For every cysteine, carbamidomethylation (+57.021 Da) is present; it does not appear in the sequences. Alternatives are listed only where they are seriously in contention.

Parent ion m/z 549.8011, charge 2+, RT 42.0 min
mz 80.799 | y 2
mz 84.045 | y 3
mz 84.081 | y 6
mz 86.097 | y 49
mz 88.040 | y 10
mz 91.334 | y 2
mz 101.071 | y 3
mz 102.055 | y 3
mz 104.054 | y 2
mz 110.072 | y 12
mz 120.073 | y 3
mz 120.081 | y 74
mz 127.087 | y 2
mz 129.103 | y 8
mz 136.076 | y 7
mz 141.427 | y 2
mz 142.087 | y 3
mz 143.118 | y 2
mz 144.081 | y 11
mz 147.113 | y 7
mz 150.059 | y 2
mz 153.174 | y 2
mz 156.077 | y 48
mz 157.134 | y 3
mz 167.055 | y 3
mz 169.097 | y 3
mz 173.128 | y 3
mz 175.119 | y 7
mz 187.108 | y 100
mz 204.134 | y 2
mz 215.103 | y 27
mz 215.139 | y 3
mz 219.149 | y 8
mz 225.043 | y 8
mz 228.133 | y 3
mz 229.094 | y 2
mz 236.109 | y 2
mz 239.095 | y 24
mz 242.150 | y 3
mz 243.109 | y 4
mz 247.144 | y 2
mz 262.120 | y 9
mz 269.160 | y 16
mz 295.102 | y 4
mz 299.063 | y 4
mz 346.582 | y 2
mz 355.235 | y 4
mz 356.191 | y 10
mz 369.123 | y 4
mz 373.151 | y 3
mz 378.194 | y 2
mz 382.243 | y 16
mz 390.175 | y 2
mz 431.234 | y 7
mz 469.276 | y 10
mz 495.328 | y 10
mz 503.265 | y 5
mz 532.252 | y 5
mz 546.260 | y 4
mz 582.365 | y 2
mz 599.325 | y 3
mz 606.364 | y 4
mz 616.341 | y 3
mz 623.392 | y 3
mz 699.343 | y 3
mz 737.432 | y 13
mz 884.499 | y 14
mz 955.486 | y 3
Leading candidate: DVFNQLLIH (99%)
Modifications: none | Molecular formula: C51H79N13O14 | Calculated mass: 1097.5869 Da | Mass error: +0.6 ppm | Share of listed intensity explained: 72% | Organism: Homo sapiens
Peak annotations:
immonium Q-NH3: 84.045
immonium L/I: 86.097
a1: 88.040
immonium Q: 101.071
immonium H: 110.072
immonium F: 120.081
y1: 156.077
a2: 187.108
b2: 215.103
internal VF-CO: 219.149
internal QL: 242.150
internal NQ: 243.109
internal VF: 247.144
internal FN: 262.120
y2: 269.160
internal QLL: 355.235
internal NQL: 356.191
y3: 382.243
internal FNQ: 390.175
internal NQLL: 469.276
y4: 495.328
y5-NH3: 606.364
y5: 623.392
b6-H2O: 699.343
y6: 737.432
y7: 884.499

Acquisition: Derived from Homo sapiens. Sample conditions: run type: fraction series; strain: Hep3B; material: cells; health: hepatocellular carcinoma; method: Q Exactive, data-dependent LC-MS/MS; fraction: fraction 10. The spectra were recorded with HCD fragmentation.